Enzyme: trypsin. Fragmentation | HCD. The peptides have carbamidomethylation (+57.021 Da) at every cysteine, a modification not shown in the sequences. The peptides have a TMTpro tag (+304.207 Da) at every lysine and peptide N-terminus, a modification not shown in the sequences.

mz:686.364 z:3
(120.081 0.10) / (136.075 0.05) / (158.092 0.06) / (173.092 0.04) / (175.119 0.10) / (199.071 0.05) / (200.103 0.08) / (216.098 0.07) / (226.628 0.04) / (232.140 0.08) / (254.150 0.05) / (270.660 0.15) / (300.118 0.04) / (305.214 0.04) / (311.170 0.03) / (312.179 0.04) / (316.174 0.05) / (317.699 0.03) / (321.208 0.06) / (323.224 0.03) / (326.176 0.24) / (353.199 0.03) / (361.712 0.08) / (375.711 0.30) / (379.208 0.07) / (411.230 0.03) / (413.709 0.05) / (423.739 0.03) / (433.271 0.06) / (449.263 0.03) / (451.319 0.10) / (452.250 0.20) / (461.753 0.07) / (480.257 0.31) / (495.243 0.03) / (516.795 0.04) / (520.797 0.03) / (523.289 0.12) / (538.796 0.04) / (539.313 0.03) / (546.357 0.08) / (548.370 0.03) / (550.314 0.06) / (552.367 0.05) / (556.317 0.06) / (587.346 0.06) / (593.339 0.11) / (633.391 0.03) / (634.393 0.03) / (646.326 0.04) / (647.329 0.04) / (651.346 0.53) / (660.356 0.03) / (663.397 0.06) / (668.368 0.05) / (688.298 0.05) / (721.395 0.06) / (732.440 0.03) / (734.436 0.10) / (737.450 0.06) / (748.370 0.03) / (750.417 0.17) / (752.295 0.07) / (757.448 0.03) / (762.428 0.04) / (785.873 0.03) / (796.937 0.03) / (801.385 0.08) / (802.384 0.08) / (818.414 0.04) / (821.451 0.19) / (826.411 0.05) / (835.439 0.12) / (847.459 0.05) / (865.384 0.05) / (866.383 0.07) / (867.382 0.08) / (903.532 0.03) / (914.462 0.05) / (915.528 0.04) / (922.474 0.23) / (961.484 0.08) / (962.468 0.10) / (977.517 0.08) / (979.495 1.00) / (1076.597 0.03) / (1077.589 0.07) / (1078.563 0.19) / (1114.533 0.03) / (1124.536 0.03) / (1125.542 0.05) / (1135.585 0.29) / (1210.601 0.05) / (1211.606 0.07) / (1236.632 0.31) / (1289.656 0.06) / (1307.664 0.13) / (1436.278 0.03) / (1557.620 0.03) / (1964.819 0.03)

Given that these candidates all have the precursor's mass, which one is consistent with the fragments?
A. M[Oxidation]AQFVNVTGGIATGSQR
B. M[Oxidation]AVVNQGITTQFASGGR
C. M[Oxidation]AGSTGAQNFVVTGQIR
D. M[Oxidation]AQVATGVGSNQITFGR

Choose D, M[Oxidation]AQVATGVGSNQITFGR. Matched fragment ions of the b and y series: 4 for A, 4 for B, 3 for C and 18 for D.

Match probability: 99%
Ions assigned:
ion	m/z
y(9)	979.495
b(3)	651.346
y(12)	1236.632
y(4)	480.257
y(11)	1135.585
y(8)	922.474
b(1)	452.250
y(10)	1078.563
b(5)	821.451
b(4)	750.417
y(13)	1307.664
y(7)	835.439
b(2)	523.289
y(5)	593.339
imm F	120.081
y(1)	175.119
y(9)-NH3	962.468
y(2)	232.140
y(9)-H2O	961.484
internal AQ	200.103
y(3)	379.208
b(3)-CH4SO	587.346
y(1)-NH3	158.092
y(13)-H2O	1289.656
y(6)	721.395
tag ion	305.214
internal AT	173.092
y(7)-NH3	818.414
b(7)-CH4SO	915.528
b(5)-CH4SO	757.448